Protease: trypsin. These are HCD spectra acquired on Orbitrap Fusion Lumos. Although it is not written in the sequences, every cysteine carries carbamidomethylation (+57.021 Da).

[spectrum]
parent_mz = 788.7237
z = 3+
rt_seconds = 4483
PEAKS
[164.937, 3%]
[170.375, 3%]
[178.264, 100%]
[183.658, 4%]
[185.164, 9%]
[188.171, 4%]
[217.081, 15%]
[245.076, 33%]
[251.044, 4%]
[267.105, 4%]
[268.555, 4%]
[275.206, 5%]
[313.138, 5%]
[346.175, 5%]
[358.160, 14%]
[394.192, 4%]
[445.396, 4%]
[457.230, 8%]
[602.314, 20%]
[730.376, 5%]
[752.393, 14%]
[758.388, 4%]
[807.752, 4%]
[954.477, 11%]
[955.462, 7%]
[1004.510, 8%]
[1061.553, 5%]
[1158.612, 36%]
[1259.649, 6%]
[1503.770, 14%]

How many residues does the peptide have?
21 residues long.

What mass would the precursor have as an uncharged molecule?
From (m/z − 1.00728) × 3 we get 2363.149 Da.

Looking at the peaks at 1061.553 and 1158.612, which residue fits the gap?
Between the peaks lies a gap of 97.059, matching proline (P), for which the residue mass is 97.053.

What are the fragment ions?
1158.612  y10
245.076  b2
602.314  y5
217.081  a2
1503.770  y13
752.393  y13 2+
358.160  b3
954.477  y17 2+
457.230  b4
1259.649  y11
730.376  y6
346.175  int PFT
1061.553  y9
275.206  y2

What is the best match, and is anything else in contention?
N[+0.9840]EIVTDTSPFTPAFLQPDDKK (0.98)

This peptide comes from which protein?
Microtubule-associated protein (MAP2, A0A8I5R684, Papio anubis), residues 413 to 433.

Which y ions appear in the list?
y2, y5, y6, y9, y10, y11, y13 and y17.